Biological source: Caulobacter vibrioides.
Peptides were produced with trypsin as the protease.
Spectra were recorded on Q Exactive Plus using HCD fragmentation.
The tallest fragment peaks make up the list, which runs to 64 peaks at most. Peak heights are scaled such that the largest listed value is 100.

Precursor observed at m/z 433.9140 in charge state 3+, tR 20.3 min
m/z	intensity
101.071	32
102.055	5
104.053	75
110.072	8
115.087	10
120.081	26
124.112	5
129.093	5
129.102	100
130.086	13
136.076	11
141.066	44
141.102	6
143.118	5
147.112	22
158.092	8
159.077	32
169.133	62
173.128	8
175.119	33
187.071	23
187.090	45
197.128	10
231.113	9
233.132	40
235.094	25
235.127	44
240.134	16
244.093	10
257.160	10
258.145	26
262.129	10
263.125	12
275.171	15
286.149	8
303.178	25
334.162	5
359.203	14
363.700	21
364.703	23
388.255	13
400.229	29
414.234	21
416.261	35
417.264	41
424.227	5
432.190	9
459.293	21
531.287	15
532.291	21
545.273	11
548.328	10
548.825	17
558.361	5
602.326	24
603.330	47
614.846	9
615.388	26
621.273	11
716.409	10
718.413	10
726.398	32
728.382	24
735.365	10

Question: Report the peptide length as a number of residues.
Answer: 12 residues long.

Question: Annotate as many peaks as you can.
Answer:
- 147.112: y1
- 275.171: y2
- 388.255: y3
- 459.293: y4
- 558.361: y5
- 615.388: y6
- 614.846: y11(2+)
- 187.071: b2
- 129.102: y1-18
- 130.086: y1-17
- 257.160: y2-18
- 258.145: y2-17
- 548.328: y10-18(2+)
- 548.825: y10-17(2+)
- 159.077: a2
- 101.071: immonium Q
- 102.055: immonium E

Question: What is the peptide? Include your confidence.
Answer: ADQEKLGVALQK [0.99]

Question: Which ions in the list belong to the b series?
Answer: b2.